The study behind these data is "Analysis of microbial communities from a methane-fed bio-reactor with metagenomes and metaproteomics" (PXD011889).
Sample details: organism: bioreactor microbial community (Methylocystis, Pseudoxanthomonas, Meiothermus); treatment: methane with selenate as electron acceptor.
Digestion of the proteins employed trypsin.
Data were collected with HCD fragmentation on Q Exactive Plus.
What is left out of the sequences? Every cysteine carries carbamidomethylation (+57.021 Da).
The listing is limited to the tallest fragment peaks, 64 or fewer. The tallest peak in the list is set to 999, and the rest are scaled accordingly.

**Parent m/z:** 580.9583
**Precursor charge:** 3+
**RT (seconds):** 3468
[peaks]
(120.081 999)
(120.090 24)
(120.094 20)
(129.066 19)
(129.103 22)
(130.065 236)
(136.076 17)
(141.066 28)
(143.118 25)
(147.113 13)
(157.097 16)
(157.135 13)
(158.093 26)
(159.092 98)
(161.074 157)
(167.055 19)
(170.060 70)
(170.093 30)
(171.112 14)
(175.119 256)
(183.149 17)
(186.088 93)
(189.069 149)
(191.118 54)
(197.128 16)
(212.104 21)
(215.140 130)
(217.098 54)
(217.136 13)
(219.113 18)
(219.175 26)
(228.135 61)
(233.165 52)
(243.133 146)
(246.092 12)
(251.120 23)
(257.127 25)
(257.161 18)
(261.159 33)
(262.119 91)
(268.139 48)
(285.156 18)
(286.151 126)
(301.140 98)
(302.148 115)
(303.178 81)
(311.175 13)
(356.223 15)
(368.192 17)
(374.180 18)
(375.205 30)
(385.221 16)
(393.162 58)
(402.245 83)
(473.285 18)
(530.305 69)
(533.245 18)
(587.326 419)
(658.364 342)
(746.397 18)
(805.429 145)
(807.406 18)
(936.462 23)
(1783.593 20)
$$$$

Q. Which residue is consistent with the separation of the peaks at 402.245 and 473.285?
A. Here the gap is 71.040, a match for alanine (A) with its residue mass of 71.037.

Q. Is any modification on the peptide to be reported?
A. Negative.

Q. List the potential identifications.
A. GMLELFNMFAGGAVQR (prob. 99%)

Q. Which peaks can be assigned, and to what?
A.
120.081: Imm-F
129.066: AG internal
143.118: AV-CO internal
158.093: y1-NH3
161.074: a2
171.112: AV internal
175.119: y1
186.088: AGG internal
189.069: b2
191.118: FA-CO internal
215.140: LE-CO internal
219.113: FA internal
228.135: VQ internal
233.165: LF-CO internal
243.133: LE internal
246.092: NM internal
257.127: AGGA internal
261.159: LF internal
262.119: FN internal
285.156: GGAV internal
286.151: y2-NH3
303.178: y2
375.205: LFN internal
385.221: y3-NH3
393.162: FNM internal
402.245: y3
473.285: y4
530.305: y5
587.326: y6
658.364: y7
805.429: y8